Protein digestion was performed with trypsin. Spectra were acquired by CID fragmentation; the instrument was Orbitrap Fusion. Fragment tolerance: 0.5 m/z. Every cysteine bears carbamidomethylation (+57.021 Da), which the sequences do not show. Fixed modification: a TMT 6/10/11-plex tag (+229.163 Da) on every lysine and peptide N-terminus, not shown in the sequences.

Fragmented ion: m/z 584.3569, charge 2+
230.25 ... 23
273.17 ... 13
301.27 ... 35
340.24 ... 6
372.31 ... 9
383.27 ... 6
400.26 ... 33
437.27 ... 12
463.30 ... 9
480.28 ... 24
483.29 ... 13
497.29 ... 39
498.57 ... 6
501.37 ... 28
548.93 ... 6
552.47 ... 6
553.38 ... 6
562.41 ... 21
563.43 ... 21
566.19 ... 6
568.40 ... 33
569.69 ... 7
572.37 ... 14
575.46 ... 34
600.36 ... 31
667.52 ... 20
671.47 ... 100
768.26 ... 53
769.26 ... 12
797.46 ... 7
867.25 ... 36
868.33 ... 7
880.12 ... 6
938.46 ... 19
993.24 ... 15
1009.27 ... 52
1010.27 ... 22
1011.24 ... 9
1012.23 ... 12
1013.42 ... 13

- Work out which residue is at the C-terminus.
  Arginine, i.e. R.

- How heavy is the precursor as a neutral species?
  Result 1166.699 Da; calc: (m/z − 1.00728) × 2.

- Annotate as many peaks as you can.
  400.26: y(4); 501.37: y(5); 600.36: y(6); 867.25: y(9); 301.27: b(1); 372.31: b(2); 568.40: b(4); 667.52: b(5); 768.26: b(6); 383.27: y(4)-17; 483.29: y(5)-18; 273.17: a(1); 575.46: prec-18^2; 769.26: b(6) M+1; 868.33: y(9) M+1

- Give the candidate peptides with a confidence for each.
  AAPVVTAPGR - 0.98